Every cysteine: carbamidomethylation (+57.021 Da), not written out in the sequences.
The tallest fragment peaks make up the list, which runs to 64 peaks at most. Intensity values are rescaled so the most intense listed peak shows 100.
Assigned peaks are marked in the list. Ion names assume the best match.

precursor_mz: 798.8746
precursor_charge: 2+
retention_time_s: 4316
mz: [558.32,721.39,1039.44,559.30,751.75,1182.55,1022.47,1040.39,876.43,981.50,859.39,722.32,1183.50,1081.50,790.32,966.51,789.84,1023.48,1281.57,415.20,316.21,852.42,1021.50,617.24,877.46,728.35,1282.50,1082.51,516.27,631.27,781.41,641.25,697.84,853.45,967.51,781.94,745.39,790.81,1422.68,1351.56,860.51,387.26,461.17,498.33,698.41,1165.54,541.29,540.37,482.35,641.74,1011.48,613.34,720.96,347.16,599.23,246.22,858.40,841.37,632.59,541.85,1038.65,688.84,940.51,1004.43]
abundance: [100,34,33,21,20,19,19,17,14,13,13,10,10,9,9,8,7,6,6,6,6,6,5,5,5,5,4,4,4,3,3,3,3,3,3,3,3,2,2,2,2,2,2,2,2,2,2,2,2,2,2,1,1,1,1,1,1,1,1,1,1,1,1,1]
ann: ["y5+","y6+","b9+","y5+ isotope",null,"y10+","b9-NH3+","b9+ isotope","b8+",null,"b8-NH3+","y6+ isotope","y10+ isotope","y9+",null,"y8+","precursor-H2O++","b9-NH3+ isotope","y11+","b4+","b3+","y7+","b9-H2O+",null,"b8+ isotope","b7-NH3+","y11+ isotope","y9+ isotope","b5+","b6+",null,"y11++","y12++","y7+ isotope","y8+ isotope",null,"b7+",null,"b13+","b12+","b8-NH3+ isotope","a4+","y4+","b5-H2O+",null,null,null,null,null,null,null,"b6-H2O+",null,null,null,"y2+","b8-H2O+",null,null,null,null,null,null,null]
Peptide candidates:
- AMIVTDNMYPNTAR (99%)
Protein: Inositol 2-dehydrogenase (AB1Y20_004409, A0AB34IW94)
Residues: 318-331
Species: Prymnesium parvum
Order not fixed by the main ion series: A1-M2, N11-T12

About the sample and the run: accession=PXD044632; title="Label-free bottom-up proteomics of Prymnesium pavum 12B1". Derived from Prymnesium parvum. Sample details: strain: 12B1; material: lyophilized cell pellet; extract: tryptic peptides (urea/SDS lysate). The protease used was trypsin. Acquisition details: instrument Orbitrap Fusion, fragmentation CID. Fragments were measured at unit resolution, so match them within 0.5 m/z.